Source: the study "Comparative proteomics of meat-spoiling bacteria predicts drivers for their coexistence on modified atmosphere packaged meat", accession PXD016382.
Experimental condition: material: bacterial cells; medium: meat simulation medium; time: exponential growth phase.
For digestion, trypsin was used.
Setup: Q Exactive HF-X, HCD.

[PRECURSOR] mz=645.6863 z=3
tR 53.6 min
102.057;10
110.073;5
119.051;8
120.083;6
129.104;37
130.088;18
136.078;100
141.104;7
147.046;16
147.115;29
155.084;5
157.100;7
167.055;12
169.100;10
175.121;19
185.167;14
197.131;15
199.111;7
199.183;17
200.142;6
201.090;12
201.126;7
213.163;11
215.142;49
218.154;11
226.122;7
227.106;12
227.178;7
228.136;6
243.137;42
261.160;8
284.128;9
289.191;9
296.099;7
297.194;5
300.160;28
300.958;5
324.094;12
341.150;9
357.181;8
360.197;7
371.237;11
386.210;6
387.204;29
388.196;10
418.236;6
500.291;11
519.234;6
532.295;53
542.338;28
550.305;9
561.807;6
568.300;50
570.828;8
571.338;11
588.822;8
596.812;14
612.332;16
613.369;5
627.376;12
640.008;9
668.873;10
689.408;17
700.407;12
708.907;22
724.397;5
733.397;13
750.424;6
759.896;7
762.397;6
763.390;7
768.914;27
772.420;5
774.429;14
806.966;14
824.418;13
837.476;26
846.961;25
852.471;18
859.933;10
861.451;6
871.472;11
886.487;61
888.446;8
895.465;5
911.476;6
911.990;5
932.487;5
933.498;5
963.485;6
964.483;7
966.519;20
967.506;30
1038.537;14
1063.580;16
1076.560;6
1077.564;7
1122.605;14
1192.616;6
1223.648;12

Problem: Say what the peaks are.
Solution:
mz,ion
215.142,a2
243.137,b2
387.204,y3
300.160,b3
768.914,y14++
837.476,y7
846.961,y16++
966.519,y8
175.121,y1
612.332,y11++
1122.605,y10
733.397,y13++
700.407,y6
1223.648,y11
500.291,y4
371.237,int(LTGV)
668.873,y12++
102.057,Imm-E
640.008,prec-NH3+++
357.181,int(EGVA)
228.136,int(GVA)
911.476,y17++
561.807,y10++
613.369,y5
110.073,Imm-H
724.397,y13-H2O++

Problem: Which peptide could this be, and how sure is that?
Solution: IEGVAELTGVEHSIIPDR (confidence 0.99)
Probably co-isolated: VGPADYFPALNK/2 at m/z 646.35, with y1 147.115, b2 157.100, y2 261.160, y5 542.338, y6 689.408, y7 852.471, y8 967.506, y9 1038.537, y11 1192.616